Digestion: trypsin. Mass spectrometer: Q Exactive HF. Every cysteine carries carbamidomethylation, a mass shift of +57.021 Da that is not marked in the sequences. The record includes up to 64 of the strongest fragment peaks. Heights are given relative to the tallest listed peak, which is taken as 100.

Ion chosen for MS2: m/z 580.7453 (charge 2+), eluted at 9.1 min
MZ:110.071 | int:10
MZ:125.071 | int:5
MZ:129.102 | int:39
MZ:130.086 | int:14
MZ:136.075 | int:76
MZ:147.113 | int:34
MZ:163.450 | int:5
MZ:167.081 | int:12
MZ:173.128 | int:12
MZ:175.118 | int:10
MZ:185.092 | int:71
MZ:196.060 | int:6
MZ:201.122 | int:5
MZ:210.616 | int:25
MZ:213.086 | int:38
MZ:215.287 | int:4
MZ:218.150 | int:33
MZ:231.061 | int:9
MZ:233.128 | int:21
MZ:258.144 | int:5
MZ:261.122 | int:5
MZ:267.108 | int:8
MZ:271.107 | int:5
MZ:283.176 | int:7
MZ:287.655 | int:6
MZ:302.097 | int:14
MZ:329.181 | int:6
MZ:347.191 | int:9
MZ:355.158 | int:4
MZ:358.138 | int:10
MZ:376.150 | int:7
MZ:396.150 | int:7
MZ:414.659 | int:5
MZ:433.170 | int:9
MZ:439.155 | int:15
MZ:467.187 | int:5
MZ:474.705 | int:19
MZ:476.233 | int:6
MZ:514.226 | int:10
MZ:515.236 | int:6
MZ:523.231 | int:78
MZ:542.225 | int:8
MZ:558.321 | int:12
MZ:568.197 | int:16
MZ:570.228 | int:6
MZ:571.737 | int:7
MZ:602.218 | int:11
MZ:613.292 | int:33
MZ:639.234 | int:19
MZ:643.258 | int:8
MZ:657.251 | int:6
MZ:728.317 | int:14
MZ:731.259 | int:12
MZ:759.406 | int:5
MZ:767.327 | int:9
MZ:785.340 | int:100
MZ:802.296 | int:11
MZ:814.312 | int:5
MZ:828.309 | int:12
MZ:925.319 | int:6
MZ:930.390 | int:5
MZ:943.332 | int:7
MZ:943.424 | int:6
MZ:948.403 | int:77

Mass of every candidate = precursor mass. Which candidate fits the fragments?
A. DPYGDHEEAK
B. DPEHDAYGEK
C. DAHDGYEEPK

A (DPYGDHEEAK). Ion types: b and y; matched: 14 for A, 7 for B and 3 for C.

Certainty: 99%
Ions assigned: y7 at 785.34, y9^2+ at 523.23, y8 at 948.40, imm(Y) at 136.08, a2 at 185.09, y1-H2O at 129.10, b2 at 213.09, y1 at 147.11, y2 at 218.15, y5 at 613.29, internal PY-CO at 233.13, y8^2+ at 474.71, internal GDHE at 439.16, y1-NH3 at 130.09, y6 at 728.32, y9-H2O^2+ at 514.23, b3-H2O at 358.14, imm(H) at 110.07, b4 at 433.17, y3 at 347.19, y7-H2O at 767.33, internal HE at 267.11, b8 at 943.33, internal HEE at 396.15, precursor-H2O^2+ at 571.74, b3 at 376.15, y4 at 476.23, y3-H2O at 329.18, internal PYGDH at 570.23, y8-H2O at 930.39, y2-NH3 at 201.12, internal PY at 261.12, internal HEEA at 467.19